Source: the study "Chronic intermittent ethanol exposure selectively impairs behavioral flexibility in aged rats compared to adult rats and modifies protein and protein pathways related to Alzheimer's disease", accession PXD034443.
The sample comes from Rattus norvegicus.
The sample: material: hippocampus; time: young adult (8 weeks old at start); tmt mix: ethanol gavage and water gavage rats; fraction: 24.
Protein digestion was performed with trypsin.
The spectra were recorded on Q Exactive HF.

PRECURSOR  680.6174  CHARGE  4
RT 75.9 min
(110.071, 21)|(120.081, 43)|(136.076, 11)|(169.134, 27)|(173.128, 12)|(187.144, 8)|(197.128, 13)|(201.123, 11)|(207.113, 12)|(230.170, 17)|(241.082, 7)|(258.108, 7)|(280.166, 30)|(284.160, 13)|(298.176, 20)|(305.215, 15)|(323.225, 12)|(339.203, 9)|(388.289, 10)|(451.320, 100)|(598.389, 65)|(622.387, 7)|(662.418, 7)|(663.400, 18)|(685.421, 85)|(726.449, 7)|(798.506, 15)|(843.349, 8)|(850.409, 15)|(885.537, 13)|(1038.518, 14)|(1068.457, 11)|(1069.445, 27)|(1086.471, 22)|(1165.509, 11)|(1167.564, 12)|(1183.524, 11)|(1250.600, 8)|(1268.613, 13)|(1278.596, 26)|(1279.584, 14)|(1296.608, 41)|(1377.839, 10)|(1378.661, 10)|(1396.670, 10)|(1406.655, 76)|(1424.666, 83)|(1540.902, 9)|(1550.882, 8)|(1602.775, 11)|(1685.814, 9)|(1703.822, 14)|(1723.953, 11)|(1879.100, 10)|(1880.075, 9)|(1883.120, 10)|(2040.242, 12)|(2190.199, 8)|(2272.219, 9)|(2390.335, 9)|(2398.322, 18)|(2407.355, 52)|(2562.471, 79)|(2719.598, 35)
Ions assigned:
y_1+ +K(+304.21): 451.320
y_2+ +F: 598.389
y_3+ +S: 685.421
y_4+ +L: 798.506
y_5+ +S: 885.537
b_2+ +QE: 258.108
b_9+: 1086.471
b_10+ +P: 1183.524
b_11+ +I: 1296.608
b_12+ +Q: 1424.666
b_2-NH3+: 241.082
b_7-NH3+: 843.349
b_9-H2O+: 1068.457
b_9-NH3+: 1069.445
b_10-H2O+: 1165.509
b_11-H2O+: 1278.596
b_11-NH3+: 1279.584
b_12-H2O+: 1406.655
b_14-H2O+: 1602.775
b_15-H2O+: 1703.822
a_11+: 1268.613
a_12+: 1396.670
internal PV-CO: 169.134
internal VT-CO: 173.128
internal PV: 197.128
internal VT: 201.123
internal PVT-H2O: 280.166
internal PVT: 298.176
internal PIQ: 339.203
Imm-F: 120.081
intact tag: 305.215
Top candidate: QEESTERPEPIQPVTLSLSFK(+304.21)
ID confidence: 0.99
PTMs: a TMTpro tag on K21
Theoretical neutral mass: 2718.4401 Da
Source protein: Selenocysteine-specific elongation factor (Eefsec, A0A8I6AN39)
Protein positions: 549-569
Species: Rattus norvegicus
Observed mass: 2718.440 Da